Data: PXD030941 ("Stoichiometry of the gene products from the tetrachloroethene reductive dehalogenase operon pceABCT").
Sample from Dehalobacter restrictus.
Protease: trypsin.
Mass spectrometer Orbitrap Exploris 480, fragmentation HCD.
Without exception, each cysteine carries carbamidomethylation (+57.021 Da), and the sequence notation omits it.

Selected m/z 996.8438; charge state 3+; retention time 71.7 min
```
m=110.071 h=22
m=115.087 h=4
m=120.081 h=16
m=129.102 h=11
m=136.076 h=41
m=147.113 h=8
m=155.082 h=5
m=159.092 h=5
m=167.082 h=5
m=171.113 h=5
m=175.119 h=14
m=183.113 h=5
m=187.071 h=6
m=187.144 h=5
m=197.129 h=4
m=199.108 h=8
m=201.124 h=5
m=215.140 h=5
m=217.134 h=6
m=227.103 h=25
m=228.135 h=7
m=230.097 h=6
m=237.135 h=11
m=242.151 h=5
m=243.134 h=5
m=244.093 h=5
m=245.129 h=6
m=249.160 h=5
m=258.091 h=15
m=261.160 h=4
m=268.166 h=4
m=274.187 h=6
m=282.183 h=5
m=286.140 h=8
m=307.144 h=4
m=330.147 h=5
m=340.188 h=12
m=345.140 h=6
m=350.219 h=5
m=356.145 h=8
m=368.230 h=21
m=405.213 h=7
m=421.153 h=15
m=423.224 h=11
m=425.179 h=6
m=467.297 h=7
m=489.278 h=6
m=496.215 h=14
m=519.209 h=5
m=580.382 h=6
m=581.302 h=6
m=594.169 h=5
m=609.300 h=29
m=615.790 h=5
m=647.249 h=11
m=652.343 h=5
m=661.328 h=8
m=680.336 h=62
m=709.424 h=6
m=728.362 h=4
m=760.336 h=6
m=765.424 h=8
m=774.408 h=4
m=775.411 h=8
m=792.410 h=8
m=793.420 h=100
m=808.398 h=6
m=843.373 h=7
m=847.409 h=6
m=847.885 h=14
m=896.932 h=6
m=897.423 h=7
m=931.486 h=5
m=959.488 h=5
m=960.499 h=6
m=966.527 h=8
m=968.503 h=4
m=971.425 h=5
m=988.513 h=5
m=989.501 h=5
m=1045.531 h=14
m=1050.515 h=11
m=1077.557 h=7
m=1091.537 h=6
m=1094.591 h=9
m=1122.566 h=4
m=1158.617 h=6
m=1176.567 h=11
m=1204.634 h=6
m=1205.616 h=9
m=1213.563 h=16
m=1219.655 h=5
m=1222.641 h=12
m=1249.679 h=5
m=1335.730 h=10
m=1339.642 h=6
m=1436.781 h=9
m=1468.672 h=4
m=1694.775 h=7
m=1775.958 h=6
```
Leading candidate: ASEHALAIPCYPELTLQQQEEIVHVI
Reliability: 99%
Elemental formula: C133H210N34O42S; Precursor mass error: +1.1 ppm; Matched intensity: 61%; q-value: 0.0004; Protein match: Aminotransferase class I/II-fold pyridoxal phosphate-dependent enzyme (GQ588_13355, A0A857DMF5); Residues: 340-365; Observed mass: 2987.510 Da; Residues the ladder does not order: A1-H4, P9-C10, P12-L14, Q19-E20, H24-I26
Marked peaks: [(368.230, "y3"), (467.297, "y4"), (580.382, "y5"), (709.424, "y6"), (966.527, "y8"), (1094.591, "y9"), (1222.641, "y10"), (1335.730, "y11"), (1436.781, "y12"), (1775.958, "y15"), (425.179, "b4"), (496.215, "b5"), (609.300, "b6"), (680.336, "b7"), (793.420, "b8"), (1050.515, "b10"), (1213.563, "b11"), (350.219, "y3-H2O"), (1077.557, "y9-NH3"), (1204.634, "y10-H2O"), (1205.616, "y10-NH3"), (775.411, "b8-H2O"), (581.302, "a6"), (652.343, "a7"), (765.424, "a8"), (187.144, "int. LT-CO"), (197.129, "int. LT-H2O"), (199.108, "int. PE-CO"), (215.140, "int. LT"), (227.103, "int. PE"), (230.097, "int. PC-CO"), (237.135, "int. VH"), (242.151, "int. LQ"), (243.134, "int. EL"), (258.091, "int. PC"), (282.183, "int. AIP"), (340.188, "int. PEL"), (421.153, "int. PCY"), (647.249, "int. PCYPE"), (760.336, "int. PCYPEL"), (110.071, "H immonium"), (136.076, "Y immonium")]